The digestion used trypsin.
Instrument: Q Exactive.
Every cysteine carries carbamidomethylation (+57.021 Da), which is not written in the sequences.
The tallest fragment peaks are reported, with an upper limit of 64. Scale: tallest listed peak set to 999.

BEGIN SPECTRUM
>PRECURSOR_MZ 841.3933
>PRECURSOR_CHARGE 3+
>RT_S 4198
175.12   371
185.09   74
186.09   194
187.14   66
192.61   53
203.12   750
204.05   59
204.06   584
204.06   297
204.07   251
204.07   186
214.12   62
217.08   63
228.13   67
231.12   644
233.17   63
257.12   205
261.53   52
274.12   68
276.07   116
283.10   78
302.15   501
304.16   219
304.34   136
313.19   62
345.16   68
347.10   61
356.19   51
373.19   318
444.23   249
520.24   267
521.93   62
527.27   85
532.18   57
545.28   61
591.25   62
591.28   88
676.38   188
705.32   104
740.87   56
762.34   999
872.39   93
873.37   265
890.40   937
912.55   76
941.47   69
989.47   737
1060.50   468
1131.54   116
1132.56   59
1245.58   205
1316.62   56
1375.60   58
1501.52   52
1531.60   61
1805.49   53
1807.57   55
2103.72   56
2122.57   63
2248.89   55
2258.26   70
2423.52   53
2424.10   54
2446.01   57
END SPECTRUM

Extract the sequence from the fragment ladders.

Given a precursor m/z of 841.3933 and a charge of 3+, the neutral mass equals 2521.158 Da.

y series, read from the C-terminus, beginning at water plus a proton (19.018):
y1 175.12: +156.10 = R
y2 304.16: +129.04 = E
y4 520.24: +216.08 = a gap (could be D + T, or E + S, in either order)
y5 591.28: +71.04 = A
y6 705.32: +114.04 = N
y7 762.34: +57.02 = G
y8 890.40: +128.06 = Q
y9 989.47: +99.07 = V
y10 1060.50: +71.03 = A
y11 1131.54: +71.04 = A
y12 1245.58: +114.04 = N
y13 1316.62: +71.04 = A
Going from the last y ion to the whole peptide (MH+): 1205.55 = a gap that this step does not resolve

b series, N-terminal end first, starting from the mass of a proton (1.007):
b2 231.12: +230.11 = a gap (could be M + V, in either order)
b3 302.15: +71.03 = A
b4 373.19: +71.04 = A
b5 444.23: +71.04 = A
b6 545.28: +101.05 = T

From b 545.28, y 1316.62 and the neutral mass: 661.27 = a gap that this step does not resolve

Reading, N- to C-terminus: [gap 230.11]AAAT[gap 661.27]ANAAVQGNA[gap 216.08]ER (unresolved stretches are given as masses).

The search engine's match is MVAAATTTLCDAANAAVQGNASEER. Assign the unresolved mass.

- MV: calculated 230.109, observed 230.11
- TTLC(cam)DA: calculated 661.274, observed 661.27
- SE: calculated 216.075, observed 216.08
Peptide mass: 2521.154 Da (calculated).

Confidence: 99%
Fragment annotation:
175.12	y1
186.09	int(AN)
203.12	a2
214.12	int(AAA)
217.08	int(SE)
228.13	int(VQ)
231.12	b2
257.12	int(AAN)
274.12	int(LC)
276.07	int(CD)
302.15	b3
304.16	y2
313.19	int(VAAA)
347.10	int(CDA)
356.19	int(NAAV)
373.19	b4
444.23	b5
520.24	y4
527.27	b6-H2O
545.28	b6
591.28	y5
705.32	y6
762.34	y7
872.39	y8-H2O
873.37	y8-NH3
890.40	y8
989.47	y9
1060.50	y10
1131.54	y11
1245.58	y12
1316.62	y13